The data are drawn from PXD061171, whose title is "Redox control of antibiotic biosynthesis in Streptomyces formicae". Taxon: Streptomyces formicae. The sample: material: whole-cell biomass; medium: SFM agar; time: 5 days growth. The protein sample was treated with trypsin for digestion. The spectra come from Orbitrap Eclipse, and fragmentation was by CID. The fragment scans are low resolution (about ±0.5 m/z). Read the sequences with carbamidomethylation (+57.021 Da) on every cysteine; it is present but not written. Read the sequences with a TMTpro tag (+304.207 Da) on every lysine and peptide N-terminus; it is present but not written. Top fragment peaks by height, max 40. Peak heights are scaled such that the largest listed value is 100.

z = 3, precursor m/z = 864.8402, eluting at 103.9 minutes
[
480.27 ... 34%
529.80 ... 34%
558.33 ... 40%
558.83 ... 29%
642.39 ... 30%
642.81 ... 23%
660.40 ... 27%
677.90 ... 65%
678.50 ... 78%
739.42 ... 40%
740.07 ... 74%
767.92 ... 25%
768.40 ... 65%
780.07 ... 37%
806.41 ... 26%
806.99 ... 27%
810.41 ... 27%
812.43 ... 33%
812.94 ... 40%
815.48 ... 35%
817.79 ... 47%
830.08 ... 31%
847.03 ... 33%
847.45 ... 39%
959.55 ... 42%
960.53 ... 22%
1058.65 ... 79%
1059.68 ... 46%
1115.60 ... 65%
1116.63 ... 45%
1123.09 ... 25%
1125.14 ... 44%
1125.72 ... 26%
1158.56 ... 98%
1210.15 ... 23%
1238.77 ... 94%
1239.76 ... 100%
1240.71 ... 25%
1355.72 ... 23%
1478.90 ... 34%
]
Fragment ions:
  660.40 y6
  677.90 b12^2
  739.42 y15^2
  768.40 y16^2
  817.79 y17^2
  959.55 b7 or y20^2
  1058.65 b8
  1059.68 b8 isotope
  1115.60 b9
  1116.63 b9 isotope
  1125.14 b21^2
  1210.15 b23^2
  1238.77 y12
Likeliest peptide: AAVEQGVVGPAAPVVGLLDVTGIR
Reliability: about even, 60%
Observed mass: 2591.499 Da